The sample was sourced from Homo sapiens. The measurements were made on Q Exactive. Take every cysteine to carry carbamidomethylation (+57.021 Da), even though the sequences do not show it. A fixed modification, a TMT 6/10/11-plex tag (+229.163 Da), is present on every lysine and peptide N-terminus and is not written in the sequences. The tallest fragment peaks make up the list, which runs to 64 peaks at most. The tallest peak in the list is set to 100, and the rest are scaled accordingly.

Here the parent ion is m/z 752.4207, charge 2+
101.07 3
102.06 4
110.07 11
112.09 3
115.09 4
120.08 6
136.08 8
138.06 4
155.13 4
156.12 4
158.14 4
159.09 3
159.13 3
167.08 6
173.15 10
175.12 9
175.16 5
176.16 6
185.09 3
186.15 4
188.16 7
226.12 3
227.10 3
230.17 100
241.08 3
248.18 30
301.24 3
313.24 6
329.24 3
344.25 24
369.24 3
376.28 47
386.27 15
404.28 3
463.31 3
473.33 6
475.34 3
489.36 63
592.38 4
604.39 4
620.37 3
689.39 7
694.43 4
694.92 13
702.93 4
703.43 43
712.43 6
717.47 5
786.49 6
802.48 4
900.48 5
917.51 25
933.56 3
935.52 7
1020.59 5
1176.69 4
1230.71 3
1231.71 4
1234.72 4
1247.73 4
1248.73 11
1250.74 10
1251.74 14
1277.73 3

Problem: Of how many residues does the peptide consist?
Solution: It contains 8 residues.

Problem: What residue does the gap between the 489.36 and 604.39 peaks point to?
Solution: The gap is 115.03, which matches aspartate (D), residue mass 115.03.

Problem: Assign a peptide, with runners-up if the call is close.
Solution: RSFS[Phospho]LDIK
How sure: 98%

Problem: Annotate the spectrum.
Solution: R-NH3 immonium (112.09); F immonium (120.08); intact tag (230.17); y1 (376.28); b1 (386.27); y2 (489.36); a3 (592.38); y3 (604.39); b3 (620.37); b4-H3PO4 (689.39); p-H3PO4 2+ (703.43); y4 (717.47); y5-H3PO4 (786.49); b5-H3PO4 (802.48); b6-H3PO4 (917.51); y6-H3PO4 (933.56); y7-H3PO4 (1020.59)

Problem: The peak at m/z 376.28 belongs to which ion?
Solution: At m/z 376.28: y1, corresponding to the last residue (K), charge 1+.

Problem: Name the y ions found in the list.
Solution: y1, y2, y3 and y4.